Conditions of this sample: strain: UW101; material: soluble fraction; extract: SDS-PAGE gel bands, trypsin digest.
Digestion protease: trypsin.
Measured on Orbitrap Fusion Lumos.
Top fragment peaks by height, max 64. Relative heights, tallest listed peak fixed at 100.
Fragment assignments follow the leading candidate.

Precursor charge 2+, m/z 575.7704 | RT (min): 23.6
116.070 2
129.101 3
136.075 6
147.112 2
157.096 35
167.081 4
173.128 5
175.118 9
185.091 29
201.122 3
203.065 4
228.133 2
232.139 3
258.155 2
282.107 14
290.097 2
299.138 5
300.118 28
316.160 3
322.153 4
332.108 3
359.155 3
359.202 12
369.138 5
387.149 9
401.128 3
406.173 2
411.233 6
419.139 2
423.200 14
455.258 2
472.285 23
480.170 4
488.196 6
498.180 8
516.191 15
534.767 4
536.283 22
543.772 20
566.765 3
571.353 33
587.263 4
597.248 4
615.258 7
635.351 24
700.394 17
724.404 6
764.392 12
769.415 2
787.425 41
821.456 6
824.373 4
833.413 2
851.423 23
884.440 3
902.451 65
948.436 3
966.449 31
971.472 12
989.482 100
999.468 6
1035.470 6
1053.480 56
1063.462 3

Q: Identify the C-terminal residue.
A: That is arginine (R).

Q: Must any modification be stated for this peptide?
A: Yes, modified as follows: oxidation on M9.

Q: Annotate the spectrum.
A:
175.12	y1 +R
322.15	y2 +M(ox)
423.20	y3 +T
536.28	y4 +L
635.35	y5 +V
764.39	y6 +E
851.42	y7 +S
966.45	y8 +D
1053.48	y9 +S
185.09	b2 +PS
300.12	b3 +D
387.15	b4 +S
516.19	b5 +E
615.26	b6 +V
258.16	y2-CH4SO
359.20	y3-CH4SO
406.17	y3-NH3
472.29	y4-CH4SO
571.35	y5-CH4SO
700.39	y6-CH4SO
787.43	y7-CH4SO
833.41	y7-H2O
902.45	y8-CH4SO
948.44	y8-H2O
989.48	y9-CH4SO
1035.47	y9-H2O
167.08	b2-H2O
282.11	b3-H2O
369.14	b4-H2O
498.18	b5-H2O
597.25	b6-H2O
157.10	a2
359.16	a4
488.20	a5
587.26	a6
543.77	prec-CH4SO²⁺
566.77	prec-H2O²⁺
203.07	int SD
290.10	int SDS
332.11	int DSE
419.14	int SDSE

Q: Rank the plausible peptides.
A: PSDSEVLTM(ox)R
Confidence: firm, 99%

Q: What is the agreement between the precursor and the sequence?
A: The expected m/z is 575.7741, making the error -6.4 ppm.